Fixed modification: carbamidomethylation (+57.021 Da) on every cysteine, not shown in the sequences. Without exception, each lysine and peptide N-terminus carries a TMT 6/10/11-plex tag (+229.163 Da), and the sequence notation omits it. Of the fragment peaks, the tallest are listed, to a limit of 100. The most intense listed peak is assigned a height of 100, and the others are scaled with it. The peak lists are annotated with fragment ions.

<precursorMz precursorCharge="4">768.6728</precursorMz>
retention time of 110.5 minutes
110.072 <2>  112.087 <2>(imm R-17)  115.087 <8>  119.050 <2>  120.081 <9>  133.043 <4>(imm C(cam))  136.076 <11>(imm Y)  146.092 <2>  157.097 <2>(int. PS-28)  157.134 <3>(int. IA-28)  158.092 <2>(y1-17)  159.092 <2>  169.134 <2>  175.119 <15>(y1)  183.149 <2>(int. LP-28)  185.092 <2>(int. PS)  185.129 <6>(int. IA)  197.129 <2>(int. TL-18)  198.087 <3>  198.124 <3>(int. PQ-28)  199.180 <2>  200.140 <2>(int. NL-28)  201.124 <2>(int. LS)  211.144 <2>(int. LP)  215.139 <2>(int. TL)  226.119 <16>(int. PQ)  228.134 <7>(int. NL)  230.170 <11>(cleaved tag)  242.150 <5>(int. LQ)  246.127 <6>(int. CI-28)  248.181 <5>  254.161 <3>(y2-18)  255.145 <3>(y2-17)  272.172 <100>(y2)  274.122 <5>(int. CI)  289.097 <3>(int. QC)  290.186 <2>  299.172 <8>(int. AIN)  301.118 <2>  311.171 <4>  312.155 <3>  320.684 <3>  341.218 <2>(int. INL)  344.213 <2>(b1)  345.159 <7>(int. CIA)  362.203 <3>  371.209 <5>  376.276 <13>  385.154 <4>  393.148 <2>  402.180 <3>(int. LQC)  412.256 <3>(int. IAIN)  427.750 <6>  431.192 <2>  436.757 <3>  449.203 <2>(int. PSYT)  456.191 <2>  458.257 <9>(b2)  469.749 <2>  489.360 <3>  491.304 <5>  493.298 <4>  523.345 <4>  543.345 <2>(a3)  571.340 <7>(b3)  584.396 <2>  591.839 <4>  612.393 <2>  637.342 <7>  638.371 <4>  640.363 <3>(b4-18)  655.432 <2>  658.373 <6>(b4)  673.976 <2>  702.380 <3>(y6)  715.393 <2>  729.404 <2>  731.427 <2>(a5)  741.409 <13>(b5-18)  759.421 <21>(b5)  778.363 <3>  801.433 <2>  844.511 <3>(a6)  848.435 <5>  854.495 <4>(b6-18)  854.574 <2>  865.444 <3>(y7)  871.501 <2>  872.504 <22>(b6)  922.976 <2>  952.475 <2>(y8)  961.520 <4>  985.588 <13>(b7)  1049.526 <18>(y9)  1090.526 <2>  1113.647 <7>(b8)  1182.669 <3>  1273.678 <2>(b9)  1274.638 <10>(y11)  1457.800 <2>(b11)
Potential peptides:
1. NNLSTLLQCIAINLPQPSYTLTDPR (0.90)
Error: +9.7 ppm
Explained intensity: 72%
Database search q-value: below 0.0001
Source protein: DUF1400 domain-containing protein (Synpcc7942_0391, Q31R96)
Location: 360-384
Organism: Synechococcus elongatus
Observed mass: 3070.662 Da
Order not fixed by the main ion series: I10-A11, I12-L14, P15-Q16, T20-D23

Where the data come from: Biological source: Synechococcus elongatus PCC 7942 = FACHB-805. The study installs and optimizes an orthogonal degron system for inducible, controlled protein degradation in the cyanobacterium Synechococcus elongatus PCC 7942. Proteome-wide effects were assessed by TMT-labelled quantitative proteomics comparing uninduced cultures with cultures induced for 2 h and 4 h, three replicates each, all multiplexed in one run. Sample conditions: strain: PCC 7942; method: TMT labelling, nanoLC-MS/MS Q Exactive HF-X, HCD DDA; mixed conditions: uninduced, 2 h induced, 4 h induced degron system (3 replicates each). The proteins had been digested by trypsin.